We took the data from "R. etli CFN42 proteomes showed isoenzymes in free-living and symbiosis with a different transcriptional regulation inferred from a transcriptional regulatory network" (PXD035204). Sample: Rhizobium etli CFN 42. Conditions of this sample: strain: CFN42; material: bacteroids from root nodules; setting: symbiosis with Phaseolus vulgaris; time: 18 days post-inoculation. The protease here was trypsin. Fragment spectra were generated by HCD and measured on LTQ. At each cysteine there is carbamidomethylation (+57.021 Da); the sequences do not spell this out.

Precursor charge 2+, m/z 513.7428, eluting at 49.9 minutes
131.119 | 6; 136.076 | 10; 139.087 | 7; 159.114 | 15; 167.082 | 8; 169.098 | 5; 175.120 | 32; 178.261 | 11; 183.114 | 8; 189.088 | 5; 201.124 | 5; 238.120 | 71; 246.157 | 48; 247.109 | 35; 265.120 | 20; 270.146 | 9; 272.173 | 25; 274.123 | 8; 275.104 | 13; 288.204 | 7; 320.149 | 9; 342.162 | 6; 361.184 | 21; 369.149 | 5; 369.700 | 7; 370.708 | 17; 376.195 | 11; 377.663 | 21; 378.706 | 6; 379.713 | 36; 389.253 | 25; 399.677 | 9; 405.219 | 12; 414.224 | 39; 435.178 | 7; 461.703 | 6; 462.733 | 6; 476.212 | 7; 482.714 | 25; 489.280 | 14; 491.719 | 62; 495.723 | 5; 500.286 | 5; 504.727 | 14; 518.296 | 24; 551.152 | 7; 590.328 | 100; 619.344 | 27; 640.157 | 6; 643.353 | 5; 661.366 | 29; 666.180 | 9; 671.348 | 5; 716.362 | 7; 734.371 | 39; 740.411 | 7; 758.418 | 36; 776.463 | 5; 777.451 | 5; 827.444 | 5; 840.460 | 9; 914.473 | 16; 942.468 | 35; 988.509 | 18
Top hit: EYDTETLR, probability 0.99
PTMs: none; Chemical formula: C43H67N11O18; Precursor mass error: +4.4 ppm; Intensity explained: 19%; Bonds covered: 6 of 7; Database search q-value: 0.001; Organism: Rhizobium etli; Neutral mass: 1025.471 Da; Order not fixed by the main ion series: E1-Y2
Peak identities:
| m/z | ion |
|---|---|
| 136.076 | imm Y |
| 175.120 | y1 |
| 265.120 | a2 |
| 275.104 | b2-H2O |
| 288.204 | y2 |
| 389.253 | y3 |
| 500.286 | y4-H2O |
| 518.296 | y4 |
| 619.344 | y5 |
| 716.362 | y6-H2O |
| 734.371 | y6 |